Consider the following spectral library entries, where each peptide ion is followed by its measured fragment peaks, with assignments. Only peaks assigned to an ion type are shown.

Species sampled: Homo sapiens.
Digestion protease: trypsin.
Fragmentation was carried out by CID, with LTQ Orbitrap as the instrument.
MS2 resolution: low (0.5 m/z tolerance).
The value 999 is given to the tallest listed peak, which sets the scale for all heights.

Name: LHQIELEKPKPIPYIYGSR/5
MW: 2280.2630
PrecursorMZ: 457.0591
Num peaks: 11
135.92 21 immonium Y
241.65 73 y(4) 2+
319.28 240 y(3)
482.34 201 y(4)
483.41 21 y(4) isotope
484.86 41 y(8) 2+
492.02 26 b(4)
563.34 994 b(14) 3+
591.64 138 y(15)-H2O 3+ or y(15)-NH3 3+
601.00 999 b(15) 3+
844.32 26 b(14) 2+
Assignment confidence: 99%